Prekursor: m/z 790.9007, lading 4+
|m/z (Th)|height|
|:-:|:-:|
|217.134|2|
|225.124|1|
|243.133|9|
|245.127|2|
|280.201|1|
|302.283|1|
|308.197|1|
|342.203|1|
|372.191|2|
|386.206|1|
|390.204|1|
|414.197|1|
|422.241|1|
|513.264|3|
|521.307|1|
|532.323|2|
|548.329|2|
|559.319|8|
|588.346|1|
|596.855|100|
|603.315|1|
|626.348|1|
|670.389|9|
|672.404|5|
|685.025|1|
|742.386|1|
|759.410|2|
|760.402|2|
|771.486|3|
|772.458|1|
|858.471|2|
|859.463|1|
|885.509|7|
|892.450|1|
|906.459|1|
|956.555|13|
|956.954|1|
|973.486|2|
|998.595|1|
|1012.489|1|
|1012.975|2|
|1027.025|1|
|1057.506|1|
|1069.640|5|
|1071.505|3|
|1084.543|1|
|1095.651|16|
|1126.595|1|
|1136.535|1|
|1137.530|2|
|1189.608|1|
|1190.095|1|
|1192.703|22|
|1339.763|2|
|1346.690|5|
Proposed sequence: TAM(+15.99)LAVVGFLTQENWHPLYN(+0.98)GGLSSNPVK
ID confidence: more likely than not, 80%
Observed mass: 3159.574 Da
Peaks accounted for: 603.32 -> b6+, 742.39 -> y14++, 759.41 -> b8+, 858.47 -> y9+, 892.45 -> y16++, 906.46 -> b9+, 956.95 -> y17++, 973.49 -> y10+, 1012.49 -> y18-NH3++, 1071.51 -> y19++, 1346.69 -> y13+

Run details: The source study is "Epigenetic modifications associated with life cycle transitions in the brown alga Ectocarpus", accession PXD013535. Sampled organism(s): Ectocarpus siliculosus. Protein cleavage by trypsin. The measurements used Q Exactive HF-X as the mass spectrometer and HCD for fragmentation.